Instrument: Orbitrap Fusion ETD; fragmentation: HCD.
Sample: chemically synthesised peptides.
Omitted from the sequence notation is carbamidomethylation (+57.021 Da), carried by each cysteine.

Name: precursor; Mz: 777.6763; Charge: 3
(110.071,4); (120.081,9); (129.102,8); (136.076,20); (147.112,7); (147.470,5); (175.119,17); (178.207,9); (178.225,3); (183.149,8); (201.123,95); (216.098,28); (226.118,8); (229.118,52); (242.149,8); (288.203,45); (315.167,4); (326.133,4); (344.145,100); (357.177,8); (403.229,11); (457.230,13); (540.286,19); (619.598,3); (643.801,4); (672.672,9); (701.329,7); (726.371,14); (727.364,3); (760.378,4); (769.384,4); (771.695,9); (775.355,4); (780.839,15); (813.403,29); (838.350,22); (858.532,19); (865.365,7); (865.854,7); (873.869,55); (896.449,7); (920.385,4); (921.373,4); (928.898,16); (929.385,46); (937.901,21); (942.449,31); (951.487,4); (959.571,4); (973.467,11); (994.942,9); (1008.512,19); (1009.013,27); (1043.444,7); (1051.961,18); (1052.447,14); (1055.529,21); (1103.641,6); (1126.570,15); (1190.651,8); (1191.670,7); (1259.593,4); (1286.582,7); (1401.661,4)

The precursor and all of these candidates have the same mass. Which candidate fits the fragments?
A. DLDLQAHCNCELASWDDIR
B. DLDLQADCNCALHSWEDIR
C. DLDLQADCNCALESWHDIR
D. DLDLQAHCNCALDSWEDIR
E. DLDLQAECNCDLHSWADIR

C; DLDLQADCNCALESWHDIR. Match counts for b and y ions: 10 for A, 16 for B, 19 for C, 11 for D and 11 for E.

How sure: firm, 99%
Annotation: 344.15 b3 | 201.12 a2 | 873.87 y14^2 | 229.12 b2 | 929.39 y15-NH3^2 | 288.20 y2 | 942.45 y7 | 813.40 y6 | 838.35 y13^2 | 937.90 y15^2 | 1055.53 y8 | 540.29 y4 | 1051.96 y17^2 | 175.12 y1 | 928.90 y15-H2O^2 | 780.84 y12^2 | 1126.57 y9 | 1052.45 y17^2 M+1 | 726.37 y5 | 457.23 b4 | 403.23 y3 | 242.15 int LQ | 357.18 int DLQ | 865.37 y14-NH3^2 | 1043.44 y17-NH3^2 | 865.85 y14-NH3^2 M+1 | 1286.58 y10 | 326.13 b3-H2O | 110.07 imm H | 643.80 y10^2 | 727.36 y5 M+1